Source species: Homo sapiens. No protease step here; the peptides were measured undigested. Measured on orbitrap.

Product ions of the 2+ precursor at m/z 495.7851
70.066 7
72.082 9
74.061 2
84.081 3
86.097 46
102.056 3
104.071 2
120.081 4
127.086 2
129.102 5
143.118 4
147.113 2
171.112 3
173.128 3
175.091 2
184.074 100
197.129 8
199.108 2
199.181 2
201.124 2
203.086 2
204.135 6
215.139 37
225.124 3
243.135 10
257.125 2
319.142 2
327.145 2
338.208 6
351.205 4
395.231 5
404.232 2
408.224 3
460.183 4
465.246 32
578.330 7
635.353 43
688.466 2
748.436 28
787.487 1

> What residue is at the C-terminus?
K, lysine.

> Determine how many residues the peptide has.
Residues: 10.

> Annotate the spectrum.
147.113 y1+; 204.135 y2+; 351.205 y3+; 408.224 y4+; 465.246 y5+; 578.330 y6+; 635.353 y7+; 748.436 y8+; 243.135 b2+; 129.102 y1-H2O+; 225.124 b2-H2O+; 338.208 b3-H2O+; 395.231 b4-H2O+; 102.056 a1+; 215.139 a2+; 143.118 internal IG-CO; 171.112 internal IG; 319.142 internal GGFG; 84.081 immonium K-NH3; 86.097 immonium L/I; 120.081 immonium F

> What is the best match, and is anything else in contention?
EIIGIGGFGK (confident, 99%)